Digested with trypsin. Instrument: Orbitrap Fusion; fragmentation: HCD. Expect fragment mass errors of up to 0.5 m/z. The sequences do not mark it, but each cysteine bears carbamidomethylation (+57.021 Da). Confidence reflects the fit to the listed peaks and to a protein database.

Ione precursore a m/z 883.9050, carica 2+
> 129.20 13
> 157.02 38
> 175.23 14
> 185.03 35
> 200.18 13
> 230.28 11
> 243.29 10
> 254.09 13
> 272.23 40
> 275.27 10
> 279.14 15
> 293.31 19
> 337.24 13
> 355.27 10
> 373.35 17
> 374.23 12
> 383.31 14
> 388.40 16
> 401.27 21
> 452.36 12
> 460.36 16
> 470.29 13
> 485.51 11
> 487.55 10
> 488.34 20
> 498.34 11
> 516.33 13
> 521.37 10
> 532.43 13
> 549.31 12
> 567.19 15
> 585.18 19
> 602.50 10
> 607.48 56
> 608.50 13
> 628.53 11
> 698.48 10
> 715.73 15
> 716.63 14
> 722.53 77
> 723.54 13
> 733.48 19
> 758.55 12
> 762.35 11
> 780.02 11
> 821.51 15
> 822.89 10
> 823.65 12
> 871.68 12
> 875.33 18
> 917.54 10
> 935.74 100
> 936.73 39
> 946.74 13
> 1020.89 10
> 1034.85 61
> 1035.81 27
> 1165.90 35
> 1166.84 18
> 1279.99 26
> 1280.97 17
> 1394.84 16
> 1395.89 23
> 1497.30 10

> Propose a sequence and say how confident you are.
1. SPSTDNMVNVDFSTPR	99%

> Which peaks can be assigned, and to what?
a2 = 157.02 | y1 = 175.23 | b2 = 185.03 | b3 or y2 = 272.23 | b4-H2O = 355.27 | b4 or y3 = 373.35 | y4 or a5 = 460.36 | b5-H2O = 470.29 | b5 = 488.34 | b6 = 602.50 | y5 = 607.48 | y5 iso1 = 608.50 | y6 = 722.53 | y6 iso1 = 723.54 | b7 = 733.48 | y7 = 821.51 | p-H2O++ = 875.33 | y8-H2O = 917.54 | y8 = 935.74 | y8 iso1 = 936.73 | b9 = 946.74 | y9 = 1034.85 | y9 iso1 = 1035.81 | y10 = 1165.90 | y10 iso1 = 1166.84 | y11 = 1279.99 | y11 iso1 = 1280.97 | y12 or b13 = 1394.84